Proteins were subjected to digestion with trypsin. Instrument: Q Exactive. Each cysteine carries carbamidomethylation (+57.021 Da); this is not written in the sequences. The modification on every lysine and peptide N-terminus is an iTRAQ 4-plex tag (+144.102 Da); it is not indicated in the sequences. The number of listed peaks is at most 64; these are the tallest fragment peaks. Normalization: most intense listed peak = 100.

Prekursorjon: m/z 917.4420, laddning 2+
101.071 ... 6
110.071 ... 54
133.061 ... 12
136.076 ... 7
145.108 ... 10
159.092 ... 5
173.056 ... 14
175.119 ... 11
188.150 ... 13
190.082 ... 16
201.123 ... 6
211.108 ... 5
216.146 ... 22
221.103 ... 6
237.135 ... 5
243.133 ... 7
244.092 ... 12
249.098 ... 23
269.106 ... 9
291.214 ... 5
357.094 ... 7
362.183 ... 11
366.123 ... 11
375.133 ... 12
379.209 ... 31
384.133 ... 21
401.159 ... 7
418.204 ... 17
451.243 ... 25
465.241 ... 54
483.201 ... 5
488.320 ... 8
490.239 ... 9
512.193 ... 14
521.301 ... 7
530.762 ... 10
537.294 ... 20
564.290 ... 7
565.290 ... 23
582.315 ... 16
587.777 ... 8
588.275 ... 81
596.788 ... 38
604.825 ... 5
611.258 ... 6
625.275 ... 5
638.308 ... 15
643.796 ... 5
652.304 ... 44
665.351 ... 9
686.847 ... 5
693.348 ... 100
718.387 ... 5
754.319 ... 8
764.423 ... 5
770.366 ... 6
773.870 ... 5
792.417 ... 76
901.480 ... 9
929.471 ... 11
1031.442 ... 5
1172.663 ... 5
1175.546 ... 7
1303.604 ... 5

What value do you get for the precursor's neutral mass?
1832.869 Da; that is (m/z − 1.00728) times 2.

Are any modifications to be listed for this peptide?
Nope.

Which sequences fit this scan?
AYWQVHMDQLEVGN
Confidence: 0.99

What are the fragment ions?
133.06  y(1) +N
190.08  y(2) +G
216.15  b(1) +A
379.21  b(2) +Y
565.29  b(3) +W
693.35  b(4) +Q
792.42  b(5) +V
929.47  b(6) +H
530.76  b(7)++ +M
1175.55  b(8) +D
588.28  b(8)++
1303.60  b(9) +Q
652.30  b(9)++
173.06  y(2)-NH3
643.80  b(9)-NH3++
188.15  a(1)
537.29  a(3)
665.35  a(4)
764.42  a(5)
901.48  a(6)
237.14  int VH
243.13  int LE
244.09  int DQ
269.11  int HM
375.13  int MDQ
384.13  int HMD
483.20  int VHMD
512.19  int HMDQ
101.07  Q immonium
110.07  H immonium
136.08  Y immonium
159.09  W immonium
145.11  tag ion

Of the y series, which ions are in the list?
y1 and y2.

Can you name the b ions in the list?
b1, b2, b3, b4, b5, b6, b7, b8 and b9.

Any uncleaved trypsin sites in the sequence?
It has none.